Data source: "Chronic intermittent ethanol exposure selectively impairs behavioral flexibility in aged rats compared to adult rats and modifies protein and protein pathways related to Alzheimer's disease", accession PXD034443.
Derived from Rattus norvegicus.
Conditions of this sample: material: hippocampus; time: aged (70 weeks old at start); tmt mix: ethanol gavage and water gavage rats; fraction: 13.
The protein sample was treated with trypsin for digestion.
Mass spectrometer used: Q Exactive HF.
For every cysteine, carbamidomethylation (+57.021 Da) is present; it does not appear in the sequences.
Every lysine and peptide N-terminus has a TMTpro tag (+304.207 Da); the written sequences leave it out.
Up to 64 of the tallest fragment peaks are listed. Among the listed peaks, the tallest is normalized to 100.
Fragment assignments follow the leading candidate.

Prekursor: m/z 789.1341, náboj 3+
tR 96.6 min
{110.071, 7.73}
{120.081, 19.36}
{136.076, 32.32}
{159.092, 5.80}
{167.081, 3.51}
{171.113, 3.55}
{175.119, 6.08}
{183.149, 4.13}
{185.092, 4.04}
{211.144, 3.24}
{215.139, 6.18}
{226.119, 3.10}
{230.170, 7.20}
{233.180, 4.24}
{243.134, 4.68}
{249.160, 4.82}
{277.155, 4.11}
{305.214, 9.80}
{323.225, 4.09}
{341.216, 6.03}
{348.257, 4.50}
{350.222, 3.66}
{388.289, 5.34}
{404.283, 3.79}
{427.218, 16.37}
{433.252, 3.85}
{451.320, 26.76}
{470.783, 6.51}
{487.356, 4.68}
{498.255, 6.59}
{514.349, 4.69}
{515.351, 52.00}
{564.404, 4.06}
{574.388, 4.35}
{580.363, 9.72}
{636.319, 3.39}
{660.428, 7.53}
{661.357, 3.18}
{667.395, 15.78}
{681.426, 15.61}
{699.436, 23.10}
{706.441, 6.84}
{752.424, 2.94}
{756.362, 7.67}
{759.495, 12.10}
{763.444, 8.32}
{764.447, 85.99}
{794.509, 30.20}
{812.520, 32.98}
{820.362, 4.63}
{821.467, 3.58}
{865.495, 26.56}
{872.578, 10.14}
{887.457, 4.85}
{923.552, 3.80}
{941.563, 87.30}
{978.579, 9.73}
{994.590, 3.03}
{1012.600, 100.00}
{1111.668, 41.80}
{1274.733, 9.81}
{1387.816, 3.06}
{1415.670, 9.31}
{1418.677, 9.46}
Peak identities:
- b7+, 1012.600
- b6+, 941.563
- y4+, 764.447
- b2+, 515.351
- b8+, 1111.668
- b5+, 812.520
- Y immonium, 136.076
- b5-H2O+, 794.509
- y1+, 451.320
- y5+, 865.495
- b4+, 699.436
- int(PSLE), 427.218
- y3+, 667.395
- b4-H2O+, 681.426
- b9+, 1274.733
- intact tag, 305.214
- y6+, 978.579
- y2+, 580.363
- int(PSLEA), 498.255
- int(IT), 215.139
- int(YL-CO), 249.160
- int(LE), 243.134
- a2+, 487.356
- int(LP-CO), 183.149
- int(YL), 277.155
- int(PS), 185.092
- y5++, 433.252
- b6-H2O+, 923.552
- int(AV), 171.113
- int(PS-H2O), 167.081
- int(LP), 211.144
- b10+, 1387.816
- b7-H2O+, 994.590
Leading candidate: PLPSLEAVYLITPSEK (99%)
Monoisotopic mass: 2364.3801 Da
Mass error: +0.1 ppm
Explained intensity: 78%
Backbone bonds with an ion: 13 of 15
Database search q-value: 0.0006
From protein: Syntaxin-binding protein 1 (Stxbp1, P61765)
Protein's organism: Rattus norvegicus
Termini: one end was not made by the enzyme